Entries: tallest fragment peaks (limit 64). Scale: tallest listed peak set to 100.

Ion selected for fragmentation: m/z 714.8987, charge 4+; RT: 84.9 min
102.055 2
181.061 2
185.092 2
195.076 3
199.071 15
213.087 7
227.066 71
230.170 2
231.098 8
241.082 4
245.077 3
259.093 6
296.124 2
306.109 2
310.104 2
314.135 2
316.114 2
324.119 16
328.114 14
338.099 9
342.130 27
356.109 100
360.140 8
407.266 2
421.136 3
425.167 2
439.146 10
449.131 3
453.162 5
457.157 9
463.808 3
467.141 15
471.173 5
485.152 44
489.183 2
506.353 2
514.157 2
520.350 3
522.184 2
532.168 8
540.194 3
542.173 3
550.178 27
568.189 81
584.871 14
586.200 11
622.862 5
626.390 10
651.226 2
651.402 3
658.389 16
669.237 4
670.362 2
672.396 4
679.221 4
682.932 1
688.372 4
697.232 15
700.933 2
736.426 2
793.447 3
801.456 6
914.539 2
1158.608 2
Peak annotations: 622.86 (y8(2+)), 672.40 (y9(2+)), 736.43 (y10(2+)), 793.45 (y11(2+)), 688.37 (b4), 801.46 (b5), 914.54 (b6), 1158.61 (b8), 670.36 (b4-18), 102.06 (imm. E), 230.17 (whole tag)
Candidates, best first:
  (tmt)-EEISLLEDLNQVIENRLENK(tmt) (90%)
Mods: a TMT 6/10/11-plex tag on the N-terminus and a TMT 6/10/11-plex tag on K20
Molecular formula: C118[13C]8H212N30[15N]2O42
Monoisotopic mass: 2855.5646 Da
Precursor mass error: +0.4 ppm
Backbone bonds with an ion: 8 of 19
From protein: Sarcalumenin (Srl, Q7TQ48)
Protein positions: 309-328
Neutral mass: 2855.566 Da
Order taken from the database: E1-S4, E7-D8, I13-K20

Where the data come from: Sample from Mus musculus. Conditions of this sample: strain: C57BL/6J; material: quadriceps muscle; extract: TiO2 phosphopeptide enrichment (acetyl-lysine flow-through); sex: male; mixed groups: young, aged, aged + Corylin, pooled reference. Proteins were subjected to digestion with trypsin. Measurements were performed with Orbitrap Fusion Lumos as the instrument.